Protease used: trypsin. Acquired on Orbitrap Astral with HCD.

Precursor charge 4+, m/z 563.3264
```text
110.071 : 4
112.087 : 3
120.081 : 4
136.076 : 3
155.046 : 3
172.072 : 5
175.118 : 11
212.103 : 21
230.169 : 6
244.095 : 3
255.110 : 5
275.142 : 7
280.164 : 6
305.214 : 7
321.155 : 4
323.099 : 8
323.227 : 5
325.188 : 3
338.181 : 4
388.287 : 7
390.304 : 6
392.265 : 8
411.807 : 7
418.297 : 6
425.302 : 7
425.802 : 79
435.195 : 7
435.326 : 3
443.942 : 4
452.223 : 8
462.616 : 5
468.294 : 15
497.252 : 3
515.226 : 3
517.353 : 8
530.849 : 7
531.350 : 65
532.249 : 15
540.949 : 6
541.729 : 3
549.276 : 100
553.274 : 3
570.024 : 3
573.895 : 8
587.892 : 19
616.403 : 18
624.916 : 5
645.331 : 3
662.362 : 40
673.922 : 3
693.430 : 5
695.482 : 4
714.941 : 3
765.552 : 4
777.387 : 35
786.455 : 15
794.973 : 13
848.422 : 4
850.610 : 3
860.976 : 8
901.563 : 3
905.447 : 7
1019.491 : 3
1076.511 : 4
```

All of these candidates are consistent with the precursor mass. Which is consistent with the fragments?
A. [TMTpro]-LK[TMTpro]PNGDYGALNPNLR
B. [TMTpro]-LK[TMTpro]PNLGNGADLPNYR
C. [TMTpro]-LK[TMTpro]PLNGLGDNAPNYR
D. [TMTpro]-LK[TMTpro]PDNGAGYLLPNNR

Which one? B, [TMTpro]-LK[TMTpro]PNLGNGADLPNYR. In terms of matched b and y ions, the counts are 5 for A, 17 for B, 12 for C and 4 for D.

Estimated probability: 99%
Peaks accounted for: 175.118 -> y1, 338.181 -> y2, 452.223 -> y3, 549.276 -> y4, 275.142 -> y4^2+, 662.362 -> y5, 777.387 -> y6, 848.422 -> y7, 905.447 -> y8, 1019.491 -> y9, 1076.511 -> y10, 418.297 -> b1, 425.802 -> b2^2+, 531.350 -> b4^2+, 587.892 -> b5^2+, 616.403 -> b6^2+, 794.973 -> b10^2+, 321.155 -> y2-NH3, 435.195 -> y3-NH3, 532.249 -> y4-NH3, 645.331 -> y5-NH3, 693.430 -> b8-NH3^2+, 786.455 -> b10-NH3^2+, 390.304 -> a1, 172.072 -> internal GN, 212.103 -> internal PN, 244.095 -> internal GAD, 325.188 -> internal PNL, 553.274 -> internal PNLGNG, 112.087 -> immonium R-NH3, 136.076 -> immonium Y, 305.214 -> intact tag